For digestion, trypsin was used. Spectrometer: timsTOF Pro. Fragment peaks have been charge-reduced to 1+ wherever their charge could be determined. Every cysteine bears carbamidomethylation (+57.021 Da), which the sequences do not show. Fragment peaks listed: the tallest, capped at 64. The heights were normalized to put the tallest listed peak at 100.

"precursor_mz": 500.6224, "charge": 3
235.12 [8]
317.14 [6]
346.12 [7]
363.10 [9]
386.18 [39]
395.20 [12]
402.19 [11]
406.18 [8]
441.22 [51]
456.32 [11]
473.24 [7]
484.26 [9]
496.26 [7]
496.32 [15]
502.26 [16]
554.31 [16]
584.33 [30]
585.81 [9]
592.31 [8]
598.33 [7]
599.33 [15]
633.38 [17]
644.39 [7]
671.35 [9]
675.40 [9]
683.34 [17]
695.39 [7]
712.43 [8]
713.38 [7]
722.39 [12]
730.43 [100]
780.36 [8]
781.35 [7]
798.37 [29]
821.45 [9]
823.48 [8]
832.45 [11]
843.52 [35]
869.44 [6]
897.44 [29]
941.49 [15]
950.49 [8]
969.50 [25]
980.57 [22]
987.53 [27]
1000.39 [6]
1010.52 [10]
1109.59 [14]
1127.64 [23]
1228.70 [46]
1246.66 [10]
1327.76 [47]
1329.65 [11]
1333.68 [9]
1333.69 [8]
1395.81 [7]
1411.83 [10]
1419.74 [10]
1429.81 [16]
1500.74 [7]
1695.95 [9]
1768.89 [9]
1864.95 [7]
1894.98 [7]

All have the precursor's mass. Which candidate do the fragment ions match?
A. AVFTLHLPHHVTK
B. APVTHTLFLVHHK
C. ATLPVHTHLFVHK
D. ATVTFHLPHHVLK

Chosen: D (ATVTFHLPHHVLK).

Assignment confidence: 99%
Ions assigned:
* 386.18 = int TFH
* 496.32 = y4
* 502.26 = b5-H2O
* 584.33 = int PHHVL
* 633.38 = y5
* 730.43 = y6
* 843.52 = y7
* 980.57 = y8
* 1127.64 = y9
* 1228.70 = y10
* 1327.76 = y11